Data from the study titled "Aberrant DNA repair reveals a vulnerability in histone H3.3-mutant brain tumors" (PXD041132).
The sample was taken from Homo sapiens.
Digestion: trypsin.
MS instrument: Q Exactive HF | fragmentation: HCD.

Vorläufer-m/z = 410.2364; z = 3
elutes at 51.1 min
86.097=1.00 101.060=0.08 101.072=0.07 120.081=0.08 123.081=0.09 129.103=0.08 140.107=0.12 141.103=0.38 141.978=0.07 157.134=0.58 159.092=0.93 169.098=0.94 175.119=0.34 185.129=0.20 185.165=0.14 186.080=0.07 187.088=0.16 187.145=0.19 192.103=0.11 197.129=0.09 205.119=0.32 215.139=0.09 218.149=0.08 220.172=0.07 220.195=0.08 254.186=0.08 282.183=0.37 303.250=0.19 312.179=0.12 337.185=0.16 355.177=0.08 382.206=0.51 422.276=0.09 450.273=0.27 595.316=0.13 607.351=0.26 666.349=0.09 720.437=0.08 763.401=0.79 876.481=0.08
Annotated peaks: 86.097: Imm-L/I, 141.103: internal AP-CO, 157.134: a2, 159.092: Imm-W, 169.098: internal AP, 175.119: y1, 185.129: b2, 205.119: y3^2, 254.186: a3, 282.183: b3, 312.179: y2, 355.177: internal PAW, 382.206: y6^2, 450.273: internal PALPA, 595.316: y4, 666.349: y5, 763.401: y6, 876.481: y7
Possible peptides: {"LAPALPAWPHR": "99%"}
Calculated mass: 1227.6877 Da | Error: -0.2 ppm | Matched intensity: 74% | Bonds covered: 9 of 10 | Protein match: 28S rRNA (cytosine-C(5))-methyltransferase (NSUN5, Q96P11) | Precursor neutral mass: 1227.687 Da